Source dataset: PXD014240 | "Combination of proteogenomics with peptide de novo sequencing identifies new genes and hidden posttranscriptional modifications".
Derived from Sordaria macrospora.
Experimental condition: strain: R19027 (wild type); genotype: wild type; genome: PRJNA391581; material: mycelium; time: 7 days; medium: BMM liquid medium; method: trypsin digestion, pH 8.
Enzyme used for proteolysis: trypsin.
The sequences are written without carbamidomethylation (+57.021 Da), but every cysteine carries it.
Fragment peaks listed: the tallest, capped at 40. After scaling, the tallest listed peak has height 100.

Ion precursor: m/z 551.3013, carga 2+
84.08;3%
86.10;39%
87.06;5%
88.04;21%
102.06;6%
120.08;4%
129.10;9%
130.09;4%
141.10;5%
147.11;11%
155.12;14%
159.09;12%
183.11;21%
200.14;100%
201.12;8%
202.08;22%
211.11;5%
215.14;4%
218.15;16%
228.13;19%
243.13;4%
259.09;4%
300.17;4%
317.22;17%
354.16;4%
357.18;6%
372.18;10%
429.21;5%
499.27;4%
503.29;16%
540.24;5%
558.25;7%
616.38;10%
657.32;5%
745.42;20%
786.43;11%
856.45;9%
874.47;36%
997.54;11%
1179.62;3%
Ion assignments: 147.11 (y1); 218.15 (y2); 317.22 (y3); 503.29 (y4); 616.38 (y5); 745.42 (y6); 874.47 (y7); 228.13 (b2); 357.18 (b3); 129.10 (y1-H2O); 130.09 (y1-NH3); 201.12 (y2-NH3); 856.45 (y7-H2O); 211.11 (b2-NH3); 87.06 (a1); 200.14 (a2); 215.14 (internal-LE-CO); 243.13 (internal-LE); 259.09 (internal-EE); 300.17 (internal-LW); 354.16 (internal-LEE-H2O); 372.18 (internal-LEE); 429.21 (internal-ELW); 558.25 (internal-EELW); 84.08 (imm K-NH3); 86.10 (imm L/I); 102.06 (imm E); 159.09 (imm W)
Ranked matches:
1. NLEELWVAK (almost certain)
Calculated monoisotopic mass: 1100.5866 Da
Error: +1.3 ppm
Bonds covered: 7 of 8
Source protein: Protein phosphatase 1 regulatory subunit 7 (SMACR_04650, A0A8S8ZHM9)
Organism: Sordaria macrospora
Precursor neutral mass: 1100.588 Da
Residues the ladder does not order: N1-L2